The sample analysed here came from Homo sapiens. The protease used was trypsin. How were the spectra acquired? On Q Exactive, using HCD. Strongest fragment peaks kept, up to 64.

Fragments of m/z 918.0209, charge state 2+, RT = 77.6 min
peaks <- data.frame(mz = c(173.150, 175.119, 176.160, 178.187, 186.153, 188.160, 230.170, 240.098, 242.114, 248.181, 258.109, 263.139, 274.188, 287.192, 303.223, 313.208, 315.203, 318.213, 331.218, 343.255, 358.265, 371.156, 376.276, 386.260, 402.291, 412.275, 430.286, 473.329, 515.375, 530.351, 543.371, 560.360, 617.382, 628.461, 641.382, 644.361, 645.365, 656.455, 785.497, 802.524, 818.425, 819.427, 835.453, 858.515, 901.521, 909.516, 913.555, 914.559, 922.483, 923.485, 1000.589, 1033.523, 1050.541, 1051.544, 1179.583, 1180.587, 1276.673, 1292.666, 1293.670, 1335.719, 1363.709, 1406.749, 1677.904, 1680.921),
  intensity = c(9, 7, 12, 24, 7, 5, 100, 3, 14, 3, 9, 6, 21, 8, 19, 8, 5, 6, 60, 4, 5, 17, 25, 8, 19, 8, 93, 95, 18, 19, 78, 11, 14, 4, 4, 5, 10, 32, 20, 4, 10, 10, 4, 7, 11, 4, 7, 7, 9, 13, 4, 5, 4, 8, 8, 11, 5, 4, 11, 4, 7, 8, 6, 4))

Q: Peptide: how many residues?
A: Length: 12 residues.

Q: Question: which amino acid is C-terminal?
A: It is lysine (K).

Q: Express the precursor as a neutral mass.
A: Multiplying (m/z − 1.00728) by 2 gives a neutral mass of 1834.027 Da.

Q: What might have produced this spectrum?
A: [TMT6plex]-TVIIEQSW[Dioxidation]GSPK[TMT6plex]
Confidence in the match: 0.90
Not ruled out: nothing close

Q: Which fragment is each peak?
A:
- 376.276: y1
- 473.329: y2
- 560.360: y3
- 617.382: y4
- 835.453: y5
- 922.483: y6
- 1050.541: y7
- 1179.583: y8
- 1292.666: y9
- 331.218: b1
- 430.286: b2
- 543.371: b3
- 656.455: b4
- 785.497: b5
- 913.555: b6
- 1000.589: b7
- 358.265: y1-H2O
- 818.425: y5-NH3
- 1033.523: y7-NH3
- 412.275: b2-H2O
- 303.223: a1
- 402.291: a2
- 515.375: a3
- 628.461: a4
- 240.098: internal EQ-H2O
- 242.114: internal GSP
- 258.109: internal EQ
- 230.170: cleaved tag
- 819.427: y5-NH3 M+1
- 914.559: b6 M+1
- 1180.587: y8 M+1